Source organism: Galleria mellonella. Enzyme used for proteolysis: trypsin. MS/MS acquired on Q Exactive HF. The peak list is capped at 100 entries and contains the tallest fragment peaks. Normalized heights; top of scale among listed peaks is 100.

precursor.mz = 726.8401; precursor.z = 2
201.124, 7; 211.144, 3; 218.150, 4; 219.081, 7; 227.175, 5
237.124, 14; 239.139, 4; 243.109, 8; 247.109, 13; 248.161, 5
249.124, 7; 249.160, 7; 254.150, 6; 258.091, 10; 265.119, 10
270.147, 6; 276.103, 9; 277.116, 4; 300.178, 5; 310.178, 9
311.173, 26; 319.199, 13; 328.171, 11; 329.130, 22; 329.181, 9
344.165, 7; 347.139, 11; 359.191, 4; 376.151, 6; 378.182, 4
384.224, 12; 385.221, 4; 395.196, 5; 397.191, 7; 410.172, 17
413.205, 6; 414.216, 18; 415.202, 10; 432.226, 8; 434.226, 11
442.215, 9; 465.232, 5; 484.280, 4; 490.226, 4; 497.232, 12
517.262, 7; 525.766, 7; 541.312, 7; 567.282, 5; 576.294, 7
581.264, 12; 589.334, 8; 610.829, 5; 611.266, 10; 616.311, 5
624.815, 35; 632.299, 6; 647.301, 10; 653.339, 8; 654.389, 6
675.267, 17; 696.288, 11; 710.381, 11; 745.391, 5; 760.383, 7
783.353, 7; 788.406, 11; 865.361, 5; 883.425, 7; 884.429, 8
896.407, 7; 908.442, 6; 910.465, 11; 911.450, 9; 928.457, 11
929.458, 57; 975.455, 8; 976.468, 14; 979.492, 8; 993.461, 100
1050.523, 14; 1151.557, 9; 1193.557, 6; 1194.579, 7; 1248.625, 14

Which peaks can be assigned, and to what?
201.124 y2-NH3
218.150 y2
258.091 internal GMS-H2O
276.103 internal GMS
319.199 y3
329.130 b4-H2O
347.139 b4
413.205 internal PSID
434.226 y4
442.215 b5-H2O
465.232 y9-CH4SO 2+
497.232 y9 2+
517.262 y5-CH4SO
581.264 y5
675.267 internal PSIDM[+15.9949]N[+0.9840]
696.288 y6
896.407 y8
929.458 y9-CH4SO
975.455 y9-H2O
993.461 y9

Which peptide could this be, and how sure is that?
{"AGMSLPSIDM[+15.9949]N[+0.9840]TAK": "secure"}